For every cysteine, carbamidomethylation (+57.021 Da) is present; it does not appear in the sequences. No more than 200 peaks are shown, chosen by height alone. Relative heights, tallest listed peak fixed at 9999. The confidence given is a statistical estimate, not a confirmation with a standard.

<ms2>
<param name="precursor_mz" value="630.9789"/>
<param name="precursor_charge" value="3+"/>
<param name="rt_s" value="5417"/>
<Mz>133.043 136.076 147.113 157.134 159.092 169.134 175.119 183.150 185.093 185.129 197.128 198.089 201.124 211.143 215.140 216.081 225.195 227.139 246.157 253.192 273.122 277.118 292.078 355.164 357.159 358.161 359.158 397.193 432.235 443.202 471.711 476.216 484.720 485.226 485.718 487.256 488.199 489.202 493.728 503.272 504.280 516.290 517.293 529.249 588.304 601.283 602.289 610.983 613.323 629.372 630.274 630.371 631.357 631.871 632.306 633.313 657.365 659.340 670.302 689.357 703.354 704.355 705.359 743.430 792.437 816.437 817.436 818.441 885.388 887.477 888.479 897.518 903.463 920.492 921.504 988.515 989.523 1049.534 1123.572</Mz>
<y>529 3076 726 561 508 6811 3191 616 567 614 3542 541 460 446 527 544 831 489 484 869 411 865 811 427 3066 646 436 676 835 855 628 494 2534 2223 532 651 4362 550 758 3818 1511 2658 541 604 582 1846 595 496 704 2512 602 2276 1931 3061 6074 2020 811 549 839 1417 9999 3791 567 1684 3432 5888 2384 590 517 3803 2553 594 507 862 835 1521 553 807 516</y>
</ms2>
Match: [+26.0157]-AVCMLSNTTAIAEAWAR
Probability: 0.90
Calculated monoisotopic mass: 1889.9128 Da; Precursor mass error: +1.1 ppm; Residues whose order the peaks leave open: A1-V2, S6-T8, A12-E13
Marked peaks:
immonium C(cam)	133.043
internal AI-CO	157.134
immonium W	159.092
a2	169.134
y1	175.119
internal AI	185.129
b2	197.128
internal LS	201.124
y2	246.157
internal CM	292.078
b3	357.159
b3 isotope	358.161
y3	432.235
b4	488.199
b4 isotope	489.202
y4	503.272
y4 isotope	504.280
b5	601.283
b5 isotope	602.289
b6-H2O	670.302
y6	703.354
y6 isotope	704.355
y6 2nd isotope	705.359
y7	816.437
y7 isotope	817.436
y7 2nd isotope	818.441
b8-H2O	885.388
y8	887.477
y8 isotope	888.479
y9	988.515
y9 isotope	989.523

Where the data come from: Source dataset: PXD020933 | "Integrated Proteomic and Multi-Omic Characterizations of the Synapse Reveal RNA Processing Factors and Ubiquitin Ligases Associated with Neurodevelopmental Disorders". The study covers Homo sapiens and Mus musculus. The study maps the composition of the excitatory synapse by proteomics of postsynaptic density (PSD) preparations from human iPSC-derived induced neurons and third-trimester fetal human cortex. It also maps the interactors of the neurodevelopmental disorder proteins CUL3 and DDX3X by immunoprecipitation from adult mouse cortex, with IgG as control. Experimental condition: strain: hiPSC-derived induced neurons; material: induced neurons; time: 3 weeks; extract: postsynaptic density fraction. The digesting enzyme was trypsin. Spectra from Q Exactive, fragmentation method HCD.